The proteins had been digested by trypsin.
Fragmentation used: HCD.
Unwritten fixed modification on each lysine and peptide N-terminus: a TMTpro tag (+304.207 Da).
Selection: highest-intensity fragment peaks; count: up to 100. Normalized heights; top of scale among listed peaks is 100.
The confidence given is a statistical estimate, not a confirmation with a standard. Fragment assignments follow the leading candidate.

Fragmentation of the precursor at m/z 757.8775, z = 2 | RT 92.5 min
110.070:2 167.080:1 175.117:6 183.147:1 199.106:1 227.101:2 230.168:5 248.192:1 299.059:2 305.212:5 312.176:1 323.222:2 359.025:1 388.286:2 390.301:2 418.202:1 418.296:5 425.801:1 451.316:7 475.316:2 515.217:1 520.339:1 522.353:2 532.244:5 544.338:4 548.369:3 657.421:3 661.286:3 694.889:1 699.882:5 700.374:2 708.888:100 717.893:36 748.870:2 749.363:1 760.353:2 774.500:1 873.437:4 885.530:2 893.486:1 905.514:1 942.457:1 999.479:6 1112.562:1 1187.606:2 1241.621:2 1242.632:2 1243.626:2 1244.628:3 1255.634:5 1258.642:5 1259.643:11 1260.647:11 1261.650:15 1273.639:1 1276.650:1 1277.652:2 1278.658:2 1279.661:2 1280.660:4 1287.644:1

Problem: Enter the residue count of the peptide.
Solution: Number of residues: 10.

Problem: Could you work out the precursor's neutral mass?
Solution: Taking the proton mass 1.00728 off the m/z and then multiplying by 2 gives 1513.740 Da.

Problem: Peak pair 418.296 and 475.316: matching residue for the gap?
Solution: Gap 57.020: glycine (G), residue mass 57.021.

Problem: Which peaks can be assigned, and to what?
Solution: 175.117 [y1], 305.212 [cleaved tag], 390.301 [a1], 418.202 [y3], 418.296 [b1], 475.316 [b2], 515.217 [y4-NH3], 532.244 [y4], 544.338 [b3-H3PO4], 657.421 [b4-H3PO4], 661.286 [y5], 708.888 [precursor-H3PO4²⁺], 748.870 [precursor-H2O²⁺], 749.363 [precursor-NH3²⁺], 760.353 [y6], 873.437 [y7], 885.530 [b6-H3PO4], 942.457 [y8-H3PO4], 999.479 [y9-H3PO4]

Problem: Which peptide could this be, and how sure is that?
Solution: LGS(ph)LVENNER - very high, 99%

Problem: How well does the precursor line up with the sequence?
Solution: The m/z should be 757.8804 in theory, so the error is -3.8 ppm.

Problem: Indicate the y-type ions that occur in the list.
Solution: y1, y3, y4, y5, y6 and y7.

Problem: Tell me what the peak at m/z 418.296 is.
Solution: That peak, m/z 418.296, is b1: the first residue (L), charge 1+.

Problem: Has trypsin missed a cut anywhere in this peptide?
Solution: It has none.